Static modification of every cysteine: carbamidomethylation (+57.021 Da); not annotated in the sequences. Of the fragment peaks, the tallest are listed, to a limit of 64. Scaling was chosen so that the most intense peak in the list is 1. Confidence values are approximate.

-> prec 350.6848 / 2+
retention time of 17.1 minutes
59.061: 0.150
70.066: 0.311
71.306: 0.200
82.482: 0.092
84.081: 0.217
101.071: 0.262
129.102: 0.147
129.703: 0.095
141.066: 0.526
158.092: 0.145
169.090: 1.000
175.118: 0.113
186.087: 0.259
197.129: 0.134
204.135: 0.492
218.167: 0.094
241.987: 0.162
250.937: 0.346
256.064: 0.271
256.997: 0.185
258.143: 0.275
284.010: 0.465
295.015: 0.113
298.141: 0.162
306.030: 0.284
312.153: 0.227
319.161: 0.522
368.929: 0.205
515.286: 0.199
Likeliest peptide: ANPVDGK [80%]
Precursor neutral mass: 699.355 Da
Peak labels:
59.061: 0.150 ?
70.066: 0.311 imm. P
71.306: 0.200 ?
82.482: 0.092 ?
84.081: 0.217 imm. K-NH3
101.071: 0.262 ?
129.102: 0.147 y1-H2O
129.703: 0.095 ?
141.066: 0.526 ?
158.092: 0.145 a2
169.090: 1.000 ?
175.118: 0.113 ?
186.087: 0.259 b2
197.129: 0.134 ?
204.135: 0.492 y2
218.167: 0.094 ?
241.987: 0.162 ?
250.937: 0.346 ?
256.064: 0.271 ?
256.997: 0.185 ?
258.143: 0.275 y5^2
284.010: 0.465 ?
295.015: 0.113 ?
298.141: 0.162 ?
306.030: 0.284 ?
312.153: 0.227 int PVD
319.161: 0.522 y3
368.929: 0.205 ?
515.286: 0.199 y5

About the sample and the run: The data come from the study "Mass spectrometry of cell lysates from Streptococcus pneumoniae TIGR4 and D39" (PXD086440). The study covers Streptococcus pneumoniae TIGR4 and Streptococcus pneumoniae D39. Protein digestion was performed with trypsin. Acquisition was done on Q Exactive HF.